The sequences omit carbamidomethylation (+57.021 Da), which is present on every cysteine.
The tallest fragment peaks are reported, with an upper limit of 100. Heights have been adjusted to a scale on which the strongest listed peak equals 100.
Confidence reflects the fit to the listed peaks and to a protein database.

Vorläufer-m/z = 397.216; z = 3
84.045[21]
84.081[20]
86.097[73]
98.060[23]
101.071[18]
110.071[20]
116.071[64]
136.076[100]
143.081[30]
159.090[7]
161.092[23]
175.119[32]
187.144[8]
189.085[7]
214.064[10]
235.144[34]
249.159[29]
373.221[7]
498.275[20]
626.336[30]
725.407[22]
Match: STLYVQSHVR (confident, 99%)
Calculated mass: 1188.6251 Da; Share of listed intensity explained: 61%; Source protein: Tryptophan--tRNA ligase (trpS, A0AAJ5VDB3); Position in protein: 78-87; Observed mass: 1188.626 Da; Order not shown by the fragments: S1-T2, L3-Y4, S7-V9
Annotated peaks: imm. Q-NH3 at 84.045, imm. L/I at 86.097, imm. Q at 101.071, imm. H at 110.071, imm. Y at 136.076, a2 at 161.092, y1 at 175.119, b2 at 189.085, y4 at 498.275, y5 at 626.336, y6 at 725.407

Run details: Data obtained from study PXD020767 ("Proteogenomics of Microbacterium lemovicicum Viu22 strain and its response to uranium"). The sample material stems from Microbacterium sp. LEw-1055. Shotgun proteomics of the bacterium Microbacterium lemovicicum Viu22 exposed to 10 µM uranyl nitrate versus an untreated control, sampled at 30 min, 4 h and 24 h. Proteins were identified against a database derived from the strain's complete genome. Sample conditions: strain: Viu22. enzyme=trypsin. These spectra were measured on Q Exactive HF.